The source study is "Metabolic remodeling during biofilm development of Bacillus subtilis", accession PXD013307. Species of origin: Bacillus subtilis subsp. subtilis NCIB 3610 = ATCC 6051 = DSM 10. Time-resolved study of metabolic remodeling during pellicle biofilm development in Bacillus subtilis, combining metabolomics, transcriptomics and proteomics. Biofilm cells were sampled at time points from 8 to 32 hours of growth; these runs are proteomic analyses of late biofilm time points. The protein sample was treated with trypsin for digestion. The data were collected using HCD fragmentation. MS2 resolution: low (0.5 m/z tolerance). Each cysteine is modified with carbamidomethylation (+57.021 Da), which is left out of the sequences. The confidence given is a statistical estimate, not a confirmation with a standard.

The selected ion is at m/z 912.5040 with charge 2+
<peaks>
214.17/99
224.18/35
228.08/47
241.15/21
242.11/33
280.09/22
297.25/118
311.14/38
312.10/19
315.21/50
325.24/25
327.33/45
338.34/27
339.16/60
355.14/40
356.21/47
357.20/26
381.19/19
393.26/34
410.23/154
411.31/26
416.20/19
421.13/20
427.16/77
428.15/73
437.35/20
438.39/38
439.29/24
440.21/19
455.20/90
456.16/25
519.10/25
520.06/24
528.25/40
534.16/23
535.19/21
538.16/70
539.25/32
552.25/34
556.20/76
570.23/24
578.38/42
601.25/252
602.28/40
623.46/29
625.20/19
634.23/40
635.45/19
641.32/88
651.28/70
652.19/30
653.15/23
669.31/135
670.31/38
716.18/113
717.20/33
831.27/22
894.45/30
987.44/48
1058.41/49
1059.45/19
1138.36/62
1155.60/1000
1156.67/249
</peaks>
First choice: KINVTIPAGVDDGQQLR
Confidence: almost certain
Modified residues: none
Chemical formula: C78H134N24O26
Theoretical neutral mass: 1822.9901 Da
Error: +1.8 ppm
Share of listed intensity explained: 74%
Backbone bonds with an ion: 12 of 16
From protein: Chaperone protein DnaJ (dnaJ, P17631)
Protein positions: 216-232
Neutral mass: 1822.993 Da
Order not fixed by the main ion series: K1-I2, G13-Q14, Q15-R17
Fragment assignments: 214.17 (a2), 224.18 (b2-18), 242.11 (b2), 339.16 (b3-17), 356.21 (b3), 410.23 (b8-18^2), 416.20 (y3), 427.16 (a4), 455.20 (b4), 456.16 (b4 isotope), 528.25 (a5), 538.16 (b5-18), 556.20 (b5), 601.25 (y5), 602.28 (y5 isotope), 641.32 (a6), 651.28 (b6-18), 652.19 (b6-18 isotope), 669.31 (b6), 670.31 (b6 isotope), 716.18 (y6), 717.20 (y6 isotope), 831.27 (y7), 894.45 (b9), 987.44 (y9), 1058.41 (y10), 1059.45 (y10 isotope), 1138.36 (y11-17), 1155.60 (y11), 1156.67 (y11 isotope)